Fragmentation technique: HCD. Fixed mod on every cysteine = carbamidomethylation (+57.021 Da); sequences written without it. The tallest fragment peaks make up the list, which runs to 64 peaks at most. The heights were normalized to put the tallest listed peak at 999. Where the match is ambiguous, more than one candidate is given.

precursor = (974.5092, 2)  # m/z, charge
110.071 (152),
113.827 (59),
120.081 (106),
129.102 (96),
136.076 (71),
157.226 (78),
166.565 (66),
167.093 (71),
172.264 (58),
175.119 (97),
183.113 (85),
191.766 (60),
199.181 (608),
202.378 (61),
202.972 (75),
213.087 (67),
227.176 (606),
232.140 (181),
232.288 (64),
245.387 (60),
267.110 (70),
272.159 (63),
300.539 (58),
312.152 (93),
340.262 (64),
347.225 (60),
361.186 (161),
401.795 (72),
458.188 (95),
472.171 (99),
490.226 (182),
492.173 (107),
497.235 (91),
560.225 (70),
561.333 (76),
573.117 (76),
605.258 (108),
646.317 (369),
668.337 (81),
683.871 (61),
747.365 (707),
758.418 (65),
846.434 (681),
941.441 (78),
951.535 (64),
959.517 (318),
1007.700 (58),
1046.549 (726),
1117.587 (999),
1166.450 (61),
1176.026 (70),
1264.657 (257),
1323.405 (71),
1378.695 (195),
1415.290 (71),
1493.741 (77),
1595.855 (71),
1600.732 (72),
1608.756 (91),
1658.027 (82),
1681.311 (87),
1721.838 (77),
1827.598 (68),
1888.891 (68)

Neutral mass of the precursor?
1947.004 Da = 2 × (m/z − 1.00728).

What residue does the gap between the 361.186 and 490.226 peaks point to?
Measured gap 129.040 versus residue mass 129.043: a match to glutamate (E).

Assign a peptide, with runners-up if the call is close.
ILLDDNFASIVTGVEQ[Deamidated]GR
Estimated confidence: almost certain

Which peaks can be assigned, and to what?
120.081: immonium F
175.119: y1
199.181: a2
227.176: b2
232.140: y2
272.159: int ASI
340.262: b3
361.186: y3
458.188: int LDDN
490.226: y4
492.173: int DDNF
646.317: y6
747.365: y7
846.434: y8
959.517: y9
1046.549: y10
1117.587: y11
1264.657: y12
1378.695: y13
1608.756: y15
1721.838: y16